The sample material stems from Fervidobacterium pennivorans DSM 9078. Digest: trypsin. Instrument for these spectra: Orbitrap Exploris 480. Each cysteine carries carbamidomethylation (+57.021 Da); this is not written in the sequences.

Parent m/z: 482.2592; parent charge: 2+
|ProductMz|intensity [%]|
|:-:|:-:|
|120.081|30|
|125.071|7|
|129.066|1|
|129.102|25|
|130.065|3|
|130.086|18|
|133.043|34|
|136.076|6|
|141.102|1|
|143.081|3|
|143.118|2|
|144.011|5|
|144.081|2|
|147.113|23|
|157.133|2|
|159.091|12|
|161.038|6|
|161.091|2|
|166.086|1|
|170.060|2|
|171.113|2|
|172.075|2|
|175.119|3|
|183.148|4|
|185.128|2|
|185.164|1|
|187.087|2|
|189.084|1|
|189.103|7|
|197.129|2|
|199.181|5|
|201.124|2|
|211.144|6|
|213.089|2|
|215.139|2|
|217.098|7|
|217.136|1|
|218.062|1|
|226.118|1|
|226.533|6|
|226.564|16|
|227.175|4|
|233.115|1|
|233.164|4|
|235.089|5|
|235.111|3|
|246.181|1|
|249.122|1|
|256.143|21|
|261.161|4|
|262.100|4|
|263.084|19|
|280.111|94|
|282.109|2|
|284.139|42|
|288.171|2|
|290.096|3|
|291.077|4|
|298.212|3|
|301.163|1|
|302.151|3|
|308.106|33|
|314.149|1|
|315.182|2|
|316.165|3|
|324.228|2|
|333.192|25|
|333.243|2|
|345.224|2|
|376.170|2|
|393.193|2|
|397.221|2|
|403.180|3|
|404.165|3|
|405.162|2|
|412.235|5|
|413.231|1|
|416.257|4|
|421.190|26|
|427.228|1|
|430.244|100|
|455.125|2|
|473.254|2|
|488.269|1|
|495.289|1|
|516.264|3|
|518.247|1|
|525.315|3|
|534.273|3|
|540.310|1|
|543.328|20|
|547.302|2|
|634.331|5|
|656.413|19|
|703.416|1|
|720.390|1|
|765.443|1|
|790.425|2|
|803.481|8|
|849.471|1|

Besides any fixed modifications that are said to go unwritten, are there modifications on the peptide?
No modification to report.

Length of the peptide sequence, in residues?
7 residues.

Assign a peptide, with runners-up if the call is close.
1. CFLLPWK (99%)

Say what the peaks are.
120.08 is F immonium; 129.10 is y_1-H2O+; 130.09 is y_1-NH3+; 133.04 is a_1+; 147.11 is y_1+; 159.09 is W immonium; 183.15 is int. LP-CO; 199.18 is int. LL-CO; 211.14 is int. LP; 227.18 is int. LL; 233.16 is int. FL-CO; 256.14 is int. PW-CO; 261.16 is int. FL; 280.11 is a_2+; 284.14 is int. PW; 290.10 is b_2-H2O+; 308.11 is b_2+; 315.18 is y_2-H2O+; 316.17 is y_2-NH3+; 324.23 is int. LLP; 333.19 is y_2+; 393.19 is a_3+; 397.22 is int. LPW; 403.18 is b_3-H2O+; 412.24 is y_3-H2O+; 421.19 is b_3+; 430.24 is y_3+; 473.25 is parent-H2O++; 516.26 is b_4-H2O+; 525.32 is y_4-H2O+; 534.27 is b_4+; 543.33 is y_4+; 656.41 is y_5+; 803.48 is y_6+

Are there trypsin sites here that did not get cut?
Zero missed sites.